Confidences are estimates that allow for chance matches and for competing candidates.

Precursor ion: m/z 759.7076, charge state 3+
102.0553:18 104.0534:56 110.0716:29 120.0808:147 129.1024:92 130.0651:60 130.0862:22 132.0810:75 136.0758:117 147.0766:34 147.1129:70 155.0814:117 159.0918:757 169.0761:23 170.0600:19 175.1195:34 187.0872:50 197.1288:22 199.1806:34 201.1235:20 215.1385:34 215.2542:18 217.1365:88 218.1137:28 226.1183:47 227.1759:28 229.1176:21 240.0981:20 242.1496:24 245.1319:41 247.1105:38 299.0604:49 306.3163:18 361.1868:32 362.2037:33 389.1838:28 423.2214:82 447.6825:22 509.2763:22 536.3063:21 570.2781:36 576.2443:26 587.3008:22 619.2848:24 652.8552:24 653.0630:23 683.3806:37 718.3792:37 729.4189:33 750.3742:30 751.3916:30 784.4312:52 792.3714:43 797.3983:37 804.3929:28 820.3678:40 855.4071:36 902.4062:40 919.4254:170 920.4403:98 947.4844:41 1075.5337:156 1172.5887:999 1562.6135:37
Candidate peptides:
- MLVM[Oxidation]QSNVWPGAYTFIFEK | secure
Modifications: oxidation on M4
Chemical formula: C107H157N23O28S2
Calculated mass: 2276.1010 Da
Precursor error: -0.0 ppm
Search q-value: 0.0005
Observed mass: 2276.101 Da
Order not shown by the fragments: M1-L2, V3-Q5, S6-N7, G11-A12, F17-E18
Marked peaks:
immonium E: 102.0553
immonium M: 104.0534
immonium F: 120.0808
y(1)-H2O: 129.1024
y(1)-NH3: 130.0862
immonium Y: 136.0758
y(1): 147.1129
internal-PG: 155.0814
immonium W: 159.0918
a(2): 217.1365
internal-PGA: 226.1183
b(2): 245.1319
internal-VM[Oxidation]: 247.1105
internal-TFI: 362.2037
internal-PGAY: 389.1838
y(3): 423.2214
internal-TFIF: 509.2763
y(4): 536.3063
b(5): 619.2848
y(5): 683.3806
y(6): 784.4312
a(7): 792.3714
b(7): 820.3678
b(8)-NH3: 902.4062
b(8): 919.4254
y(7): 947.4844
y(9): 1075.5337
y(10): 1172.5887

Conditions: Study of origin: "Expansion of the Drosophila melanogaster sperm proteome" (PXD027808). Source organism: Drosophila melanogaster. Sample details: strain: w1118; material: sperm from seminal vesicles; time: 7 days old; medium: cornmeal medium. Protease: trypsin. MS used: Q Exactive.